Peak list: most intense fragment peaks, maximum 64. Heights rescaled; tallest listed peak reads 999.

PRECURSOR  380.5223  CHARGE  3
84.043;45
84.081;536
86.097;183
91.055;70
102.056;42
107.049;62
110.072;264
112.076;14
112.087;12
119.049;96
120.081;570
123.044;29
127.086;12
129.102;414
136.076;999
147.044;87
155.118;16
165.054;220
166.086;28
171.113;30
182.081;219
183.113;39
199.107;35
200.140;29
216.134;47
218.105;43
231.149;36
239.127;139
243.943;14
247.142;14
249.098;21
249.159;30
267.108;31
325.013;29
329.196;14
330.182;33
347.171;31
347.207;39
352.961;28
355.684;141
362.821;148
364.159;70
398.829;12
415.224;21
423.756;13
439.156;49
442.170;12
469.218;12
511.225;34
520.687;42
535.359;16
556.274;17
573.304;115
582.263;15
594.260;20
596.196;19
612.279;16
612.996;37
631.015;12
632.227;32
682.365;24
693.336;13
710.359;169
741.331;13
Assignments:
mz,ion
182.081,y1
200.140,b2
347.207,b3
573.304,b5
710.359,b6
355.684,b6^2+
183.113,b2-NH3
329.196,b3-H2O
330.182,b3-NH3
556.274,b5-NH3
693.336,b6-NH3
347.171,b6-NH3^2+
682.365,a6
249.098,EH-H2O internal
267.108,EH internal
364.159,PEH internal
612.279,PEHFT internal
84.043,imm. E-H2O
84.081,imm. K-NH3
102.056,imm. E
110.072,imm. H
120.081,imm. F
136.076,imm. Y
Putative peptide: KAFPEHFTY
Probability correct: 99%
Modified residues: none | Calculated mass: 1138.5447 Da | Share of listed intensity explained: 61% | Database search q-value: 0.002 | Protein: Glycogen [starch] synthase, muscle (GYS1, P13807) | Protein positions: 615-623 | Residues the ladder does not order: K1-A2, P4-E5, F7-T8

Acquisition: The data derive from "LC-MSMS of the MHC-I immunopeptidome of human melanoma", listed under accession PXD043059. The sample was prepared from Homo sapiens. The sample: extract: MHC class I immunoprecipitated peptides. No protease was added before measurement. MS instrument: orbitrap.